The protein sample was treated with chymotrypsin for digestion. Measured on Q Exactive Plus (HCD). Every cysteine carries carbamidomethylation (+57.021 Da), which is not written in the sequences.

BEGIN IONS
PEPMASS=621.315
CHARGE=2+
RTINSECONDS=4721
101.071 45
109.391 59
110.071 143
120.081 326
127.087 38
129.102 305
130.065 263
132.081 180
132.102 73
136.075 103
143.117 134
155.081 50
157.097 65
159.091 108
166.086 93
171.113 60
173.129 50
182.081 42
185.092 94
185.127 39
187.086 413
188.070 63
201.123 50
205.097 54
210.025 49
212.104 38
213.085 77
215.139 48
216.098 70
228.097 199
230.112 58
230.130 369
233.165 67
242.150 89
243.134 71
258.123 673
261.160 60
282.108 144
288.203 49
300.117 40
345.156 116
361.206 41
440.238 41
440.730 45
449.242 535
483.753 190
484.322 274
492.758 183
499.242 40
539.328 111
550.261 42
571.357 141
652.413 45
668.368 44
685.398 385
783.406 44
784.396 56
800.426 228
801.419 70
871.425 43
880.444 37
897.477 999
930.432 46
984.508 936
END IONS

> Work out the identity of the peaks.
- 132.102: y1
- 288.203: y2
- 484.322: y4
- 571.357: y5
- 685.398: y6
- 800.426: y7
- 897.477: y8
- 449.242: y8++
- 984.508: y9
- 492.758: y9++
- 258.123: b2
- 345.156: b3
- 668.368: y6-NH3
- 880.444: y8-NH3
- 440.238: y8-H2O++
- 440.730: y8-NH3++
- 483.753: y9-H2O++
- 230.130: a2
- 157.097: int SP-CO
- 185.092: int SP
- 213.085: int PD
- 282.108: int SPD-H2O
- 300.117: int SPD
- 159.091: immonium W

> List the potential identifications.
- AWSPDNSPVRL [99%]

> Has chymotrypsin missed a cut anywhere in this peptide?
1 missed, following W2.